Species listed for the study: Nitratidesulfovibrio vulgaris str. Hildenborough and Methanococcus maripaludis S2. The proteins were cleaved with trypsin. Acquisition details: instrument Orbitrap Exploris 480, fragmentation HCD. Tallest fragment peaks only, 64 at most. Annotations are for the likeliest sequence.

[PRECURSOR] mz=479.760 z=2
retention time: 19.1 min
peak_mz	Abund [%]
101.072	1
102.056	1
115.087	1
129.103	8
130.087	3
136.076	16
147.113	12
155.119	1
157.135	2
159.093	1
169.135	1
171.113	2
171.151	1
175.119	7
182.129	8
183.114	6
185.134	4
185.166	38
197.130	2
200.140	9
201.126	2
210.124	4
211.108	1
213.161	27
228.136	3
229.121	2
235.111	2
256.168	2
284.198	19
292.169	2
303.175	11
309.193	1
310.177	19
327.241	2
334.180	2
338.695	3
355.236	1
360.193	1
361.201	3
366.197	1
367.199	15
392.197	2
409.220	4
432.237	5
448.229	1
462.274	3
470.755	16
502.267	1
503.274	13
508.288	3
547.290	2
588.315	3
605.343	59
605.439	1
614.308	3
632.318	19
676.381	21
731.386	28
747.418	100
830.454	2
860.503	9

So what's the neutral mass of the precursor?
Subtract 1.00728 from the m/z and multiply the result by 2: 957.505 Da.

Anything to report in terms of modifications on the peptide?
No modification to report.

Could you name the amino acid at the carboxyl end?
R (arginine).

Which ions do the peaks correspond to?
101.072	a1
102.056	imm(E)
159.093	imm(W)
175.119	y1
200.140	a2
210.124	b2-H2O
211.108	b2-NH3
228.136	b2
309.193	b3-H2O
310.177	b3-NH3
361.201	y2
366.197	y6 2+
432.237	y3
470.755	prec-H2O 2+
503.274	y4
614.308	y5-H2O
632.318	y5
731.386	y6
830.454	y7

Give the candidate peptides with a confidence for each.
1. QVVEAAWR (confident, 99%)
Probably mixed in: VLAAPVYAR, charge 2, m/z 480.29; its peaks: b2 213.161, b3 284.198, b4 355.236, y3 409.220, y4 508.288, y5 605.343, y6 676.381, y7 747.418, y8 860.503